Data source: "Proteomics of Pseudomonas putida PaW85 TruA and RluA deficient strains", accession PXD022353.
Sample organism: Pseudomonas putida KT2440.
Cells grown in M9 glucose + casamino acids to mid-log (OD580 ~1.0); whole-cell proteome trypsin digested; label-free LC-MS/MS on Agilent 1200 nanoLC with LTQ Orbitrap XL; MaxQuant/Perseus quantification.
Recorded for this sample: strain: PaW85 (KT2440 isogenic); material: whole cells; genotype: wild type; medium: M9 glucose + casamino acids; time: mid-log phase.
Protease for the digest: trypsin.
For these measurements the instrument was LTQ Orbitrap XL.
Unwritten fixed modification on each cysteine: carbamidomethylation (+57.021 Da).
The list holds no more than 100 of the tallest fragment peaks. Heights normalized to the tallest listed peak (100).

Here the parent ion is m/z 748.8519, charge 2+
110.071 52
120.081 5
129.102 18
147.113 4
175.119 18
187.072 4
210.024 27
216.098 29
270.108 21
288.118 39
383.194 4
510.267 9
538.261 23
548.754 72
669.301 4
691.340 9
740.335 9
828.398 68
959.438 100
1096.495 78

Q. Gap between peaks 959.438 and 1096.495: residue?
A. The spacing of 137.057 matches histidine (H), whose residue mass is 137.059.

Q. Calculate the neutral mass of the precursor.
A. 1495.689 Da = 2 × (m/z − 1.00728).

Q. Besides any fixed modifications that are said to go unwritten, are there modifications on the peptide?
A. Nope.

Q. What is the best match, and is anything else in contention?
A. DATLHMSQFYQR [99%]

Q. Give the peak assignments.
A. 959.438 [y7]; 1096.495 [y8]; 548.754 [y8²⁺]; 828.398 [y6]; 110.071 [Imm-H]; 288.118 [b3]; 216.098 [internal SQ]; 538.261 [b5]; 270.108 [b3-H2O]; 175.119 [y1]; 510.267 [a5]; 740.335 [p-NH3²⁺]; 691.340 [y11²⁺]; 120.081 [Imm-F]; 383.194 [b4-H2O]; 187.072 [b2]; 669.301 [b6]

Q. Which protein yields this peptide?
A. Phosphate transporter (pitB, Q88N43), residues 261 to 272.